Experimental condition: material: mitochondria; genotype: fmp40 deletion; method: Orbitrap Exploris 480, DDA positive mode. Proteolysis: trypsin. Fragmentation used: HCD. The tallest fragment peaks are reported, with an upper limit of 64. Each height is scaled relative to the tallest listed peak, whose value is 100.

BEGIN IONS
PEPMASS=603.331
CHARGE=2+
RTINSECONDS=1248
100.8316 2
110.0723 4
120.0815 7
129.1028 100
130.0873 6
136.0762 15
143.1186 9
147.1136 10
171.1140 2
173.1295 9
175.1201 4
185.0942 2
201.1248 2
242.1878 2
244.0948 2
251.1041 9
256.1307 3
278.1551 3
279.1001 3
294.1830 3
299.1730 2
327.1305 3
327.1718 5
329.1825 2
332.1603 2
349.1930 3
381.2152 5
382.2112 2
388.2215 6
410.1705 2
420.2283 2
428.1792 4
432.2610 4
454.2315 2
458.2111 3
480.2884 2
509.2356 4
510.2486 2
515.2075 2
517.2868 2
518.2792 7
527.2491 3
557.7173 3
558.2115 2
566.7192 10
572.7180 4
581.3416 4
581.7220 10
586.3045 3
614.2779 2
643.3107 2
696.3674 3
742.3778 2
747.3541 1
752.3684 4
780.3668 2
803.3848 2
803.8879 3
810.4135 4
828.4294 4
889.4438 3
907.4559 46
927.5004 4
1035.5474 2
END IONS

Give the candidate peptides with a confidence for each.
GLKPNDTVSFK
Confidence: 99%
Next best: none found

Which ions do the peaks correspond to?
120.0815 = imm(F), 129.1028 = y1-H2O, 130.0873 = y1-NH3, 143.1186 = a2, 147.1136 = y1, 171.1140 = b2, 294.1830 = y2, 327.1305 = int(PND), 381.2152 = y3, 428.1792 = int(PNDT), 454.2315 = y8 2+, 480.2884 = y4, 518.2792 = y9 2+, 527.2491 = int(PNDTV), 614.2779 = int(PNDTVS), 889.4438 = y8-H2O, 907.4559 = y8, 1035.5474 = y9